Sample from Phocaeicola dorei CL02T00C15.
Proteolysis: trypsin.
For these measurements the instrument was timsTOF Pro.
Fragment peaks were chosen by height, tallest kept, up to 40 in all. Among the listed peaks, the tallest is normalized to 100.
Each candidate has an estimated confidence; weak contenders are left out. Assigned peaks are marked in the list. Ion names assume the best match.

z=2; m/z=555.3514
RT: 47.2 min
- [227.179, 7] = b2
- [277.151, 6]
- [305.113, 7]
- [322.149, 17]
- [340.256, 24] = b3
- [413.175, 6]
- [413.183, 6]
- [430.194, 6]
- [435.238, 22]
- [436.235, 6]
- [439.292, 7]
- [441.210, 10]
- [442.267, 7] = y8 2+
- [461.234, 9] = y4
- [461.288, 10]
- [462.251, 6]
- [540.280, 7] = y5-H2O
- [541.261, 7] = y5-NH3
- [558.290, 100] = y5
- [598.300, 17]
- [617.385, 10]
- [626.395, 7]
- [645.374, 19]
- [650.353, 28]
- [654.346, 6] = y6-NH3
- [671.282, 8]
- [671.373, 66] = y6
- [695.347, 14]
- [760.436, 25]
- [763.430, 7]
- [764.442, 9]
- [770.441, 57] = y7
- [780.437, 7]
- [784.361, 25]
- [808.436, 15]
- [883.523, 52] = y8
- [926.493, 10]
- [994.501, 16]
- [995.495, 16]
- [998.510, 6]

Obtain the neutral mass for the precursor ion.
Result 1108.688 Da; calc: (m/z − 1.00728) × 2.

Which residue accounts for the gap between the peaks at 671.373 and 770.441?
The observed gap, 99.068, agrees with the residue mass of valine (V), 99.068.

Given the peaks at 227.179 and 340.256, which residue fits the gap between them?
A residue mass of 113.084, that of leucine or isoleucine (L/I), matches the observed gap of 113.077.

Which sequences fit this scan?
* LLLVLPEANK, confident, 99%

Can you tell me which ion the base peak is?
What appears at m/z 558.290 is y5, namely the last 5 residues (PEANK), charge 1+.

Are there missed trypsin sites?
None.

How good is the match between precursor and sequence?
m/z (calc) = 555.3501; error = +2.4 ppm.